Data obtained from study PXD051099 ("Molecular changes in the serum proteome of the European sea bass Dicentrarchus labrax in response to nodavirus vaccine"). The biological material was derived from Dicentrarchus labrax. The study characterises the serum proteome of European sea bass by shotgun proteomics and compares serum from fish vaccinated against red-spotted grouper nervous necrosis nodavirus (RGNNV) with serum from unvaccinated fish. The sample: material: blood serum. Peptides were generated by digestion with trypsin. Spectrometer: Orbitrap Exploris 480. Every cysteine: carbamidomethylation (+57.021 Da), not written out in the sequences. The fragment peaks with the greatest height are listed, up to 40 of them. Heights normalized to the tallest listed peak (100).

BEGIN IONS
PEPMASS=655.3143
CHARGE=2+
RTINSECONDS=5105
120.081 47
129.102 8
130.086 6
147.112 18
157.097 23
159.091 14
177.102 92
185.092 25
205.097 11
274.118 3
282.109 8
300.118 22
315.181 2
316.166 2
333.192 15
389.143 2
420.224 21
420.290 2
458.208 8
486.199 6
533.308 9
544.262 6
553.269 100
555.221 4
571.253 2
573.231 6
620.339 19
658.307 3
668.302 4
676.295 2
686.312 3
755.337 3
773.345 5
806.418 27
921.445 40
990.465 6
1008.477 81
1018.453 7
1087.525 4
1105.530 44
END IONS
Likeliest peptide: GFPSDWSLSWK
Estimated confidence: near certain
Modifications: none
Theoretical neutral mass: 1308.6139 Da
Explained intensity: 94%
Backbone bonds with an ion: 9 of 10
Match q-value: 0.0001
Precursor neutral mass: 1308.614 Da
Annotated peaks: y9++ (553.269), a2 (177.102), y8 (1008.477), imm. F (120.081), y9 (1105.530), y7 (921.445), y6 (806.418), int(PS) (185.092), int(PS-CO) (157.097), int(PSD) (300.118), y3 (420.224), y5 (620.339), y1 (147.112), y2 (333.192), imm. W (159.091), b2 (205.097), y4 (533.308), int(PSD-H2O) (282.109), y1-H2O (129.102), y9-H2O++ (544.262), b5-H2O (486.199), y1-NH3 (130.086), y8-H2O (990.465), int(PSDWS) (573.231), y9-H2O (1087.525), int(WS) (274.118), int(PSDWSL) (686.312), y2-NH3 (316.166), int(SDW) (389.143), y2-H2O (315.181)